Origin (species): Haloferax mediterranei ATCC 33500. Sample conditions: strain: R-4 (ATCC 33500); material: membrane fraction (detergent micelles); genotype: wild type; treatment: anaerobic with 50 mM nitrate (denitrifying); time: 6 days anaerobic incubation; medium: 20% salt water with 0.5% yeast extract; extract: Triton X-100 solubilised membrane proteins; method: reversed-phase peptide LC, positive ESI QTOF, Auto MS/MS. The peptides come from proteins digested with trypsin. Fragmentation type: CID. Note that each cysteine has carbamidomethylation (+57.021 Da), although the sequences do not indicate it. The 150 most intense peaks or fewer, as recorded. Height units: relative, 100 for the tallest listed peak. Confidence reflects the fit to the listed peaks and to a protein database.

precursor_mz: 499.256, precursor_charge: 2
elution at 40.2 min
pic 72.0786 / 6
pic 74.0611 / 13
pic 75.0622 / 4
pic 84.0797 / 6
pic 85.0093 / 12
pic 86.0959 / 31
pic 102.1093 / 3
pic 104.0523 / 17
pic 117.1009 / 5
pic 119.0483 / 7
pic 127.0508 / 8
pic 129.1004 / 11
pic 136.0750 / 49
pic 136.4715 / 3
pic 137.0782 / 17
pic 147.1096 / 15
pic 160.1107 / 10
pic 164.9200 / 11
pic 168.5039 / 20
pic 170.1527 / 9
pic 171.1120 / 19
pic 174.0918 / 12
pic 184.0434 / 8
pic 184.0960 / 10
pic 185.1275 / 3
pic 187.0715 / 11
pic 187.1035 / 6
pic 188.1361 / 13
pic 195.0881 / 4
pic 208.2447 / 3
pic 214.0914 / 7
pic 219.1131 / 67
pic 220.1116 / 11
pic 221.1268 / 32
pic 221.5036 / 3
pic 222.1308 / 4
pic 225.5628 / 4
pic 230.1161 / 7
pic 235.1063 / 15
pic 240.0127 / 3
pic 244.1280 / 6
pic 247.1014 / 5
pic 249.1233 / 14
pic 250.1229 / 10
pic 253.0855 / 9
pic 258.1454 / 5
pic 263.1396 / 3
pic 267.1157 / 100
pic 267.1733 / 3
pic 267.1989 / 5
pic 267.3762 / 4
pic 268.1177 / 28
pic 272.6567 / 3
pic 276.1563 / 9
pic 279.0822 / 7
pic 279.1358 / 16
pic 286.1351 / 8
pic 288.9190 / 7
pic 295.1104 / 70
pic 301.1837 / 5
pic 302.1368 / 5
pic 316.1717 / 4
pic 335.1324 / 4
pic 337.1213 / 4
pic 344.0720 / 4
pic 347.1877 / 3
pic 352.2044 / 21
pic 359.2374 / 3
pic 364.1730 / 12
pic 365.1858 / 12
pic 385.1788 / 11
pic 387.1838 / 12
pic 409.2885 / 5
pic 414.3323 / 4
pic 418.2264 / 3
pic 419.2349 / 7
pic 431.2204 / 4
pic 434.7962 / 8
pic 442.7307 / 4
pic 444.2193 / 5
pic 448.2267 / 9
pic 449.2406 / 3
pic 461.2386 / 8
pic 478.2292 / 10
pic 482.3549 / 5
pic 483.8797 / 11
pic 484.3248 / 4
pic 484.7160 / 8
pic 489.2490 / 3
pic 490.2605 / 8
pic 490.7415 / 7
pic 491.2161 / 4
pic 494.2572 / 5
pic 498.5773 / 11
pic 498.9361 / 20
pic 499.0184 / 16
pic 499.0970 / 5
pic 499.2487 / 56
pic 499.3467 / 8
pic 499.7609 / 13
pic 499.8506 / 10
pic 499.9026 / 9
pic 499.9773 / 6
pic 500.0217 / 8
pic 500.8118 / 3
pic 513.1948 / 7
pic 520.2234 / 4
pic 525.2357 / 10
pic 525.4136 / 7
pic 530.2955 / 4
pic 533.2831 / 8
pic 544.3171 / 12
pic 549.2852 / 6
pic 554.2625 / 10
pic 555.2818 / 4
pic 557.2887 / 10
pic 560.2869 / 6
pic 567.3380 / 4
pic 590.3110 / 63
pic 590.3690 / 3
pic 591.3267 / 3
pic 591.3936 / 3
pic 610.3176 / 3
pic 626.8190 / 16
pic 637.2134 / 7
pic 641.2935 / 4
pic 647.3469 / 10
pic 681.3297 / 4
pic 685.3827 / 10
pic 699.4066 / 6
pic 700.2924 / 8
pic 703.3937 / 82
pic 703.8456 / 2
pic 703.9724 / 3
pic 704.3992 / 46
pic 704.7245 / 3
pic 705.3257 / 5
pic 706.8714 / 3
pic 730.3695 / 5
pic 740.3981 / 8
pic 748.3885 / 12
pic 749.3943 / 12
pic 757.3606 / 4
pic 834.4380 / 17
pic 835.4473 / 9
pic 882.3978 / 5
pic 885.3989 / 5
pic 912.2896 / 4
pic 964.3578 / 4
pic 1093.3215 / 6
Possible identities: {"YMLGSVAEK": "very high"}
Chemical formula: C44H72N10O14S | Matched intensity: 36% | Cleavages seen: 7 of 8 | Protein match: Universal stress protein (uspA, I3R6M7) | Taxon: Haloferax mediterranei | Measured neutral mass: 996.497 Da
Explained peaks:
72.0786  immonium V
84.0797  immonium K-NH3
86.0959  immonium L/I
104.0523  immonium M
129.1004  y1-H2O+
136.0750  immonium Y
147.1096  y1+
244.1280  int. GSV
258.1454  y2-H2O+
267.1157  a2+
276.1563  y2+
295.1104  b2+
347.1877  y3+
352.2044  y7++
387.1838  int. SVAE
490.7415  prec-NH3++
533.2831  y5+
590.3110  y6+
685.3827  y7-H2O+
703.3937  y7+
704.3992  y7+ M+1
834.4380  y8+
835.4473  y8+ M+1